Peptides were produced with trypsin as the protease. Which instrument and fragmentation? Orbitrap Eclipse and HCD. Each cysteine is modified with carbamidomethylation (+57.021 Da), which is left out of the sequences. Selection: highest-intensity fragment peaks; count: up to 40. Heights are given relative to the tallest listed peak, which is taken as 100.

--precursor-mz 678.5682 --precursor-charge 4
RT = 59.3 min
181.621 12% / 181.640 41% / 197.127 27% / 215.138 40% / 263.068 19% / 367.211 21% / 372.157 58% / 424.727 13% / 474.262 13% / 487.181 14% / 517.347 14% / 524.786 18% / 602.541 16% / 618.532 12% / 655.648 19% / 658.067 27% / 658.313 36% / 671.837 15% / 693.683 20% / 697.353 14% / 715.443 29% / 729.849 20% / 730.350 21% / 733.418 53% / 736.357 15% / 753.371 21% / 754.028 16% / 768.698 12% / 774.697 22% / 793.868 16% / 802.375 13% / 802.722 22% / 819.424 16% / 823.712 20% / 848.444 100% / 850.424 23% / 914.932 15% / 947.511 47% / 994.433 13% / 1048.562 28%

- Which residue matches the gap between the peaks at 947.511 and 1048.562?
  The gap amounts to 101.051; the matching residue is threonine (T) at residue mass 101.048.

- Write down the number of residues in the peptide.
  Residues: 22.

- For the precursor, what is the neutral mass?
  2710.244 Da, i.e. (m/z − 1.00728) × 4.

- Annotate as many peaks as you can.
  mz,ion
215.138,a2
263.068,internal M(+15.99)D
367.211,y6²⁺
372.157,b3-H2O
424.727,y7²⁺
474.262,y8²⁺
487.181,b4-H2O
517.347,y4
524.786,y9²⁺
655.648,y16³⁺
671.837,y11²⁺
733.418,y6
736.357,y18³⁺
774.697,y19³⁺
793.868,y13²⁺
823.712,y20³⁺
848.444,y7
850.424,y14²⁺
947.511,y8
994.433,b8-H2O
1048.562,y9

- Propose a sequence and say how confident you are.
  ELM(+15.99)DEIHQLEDM(+15.99)FTVDSETLRK
Certainty: confident

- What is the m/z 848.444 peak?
  The peak at m/z 848.444 comes from y7, that is, the last 7 residues (DSETLRK), charge 1+.

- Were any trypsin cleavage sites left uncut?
  Missed cleavages: 1; C-terminal to R21.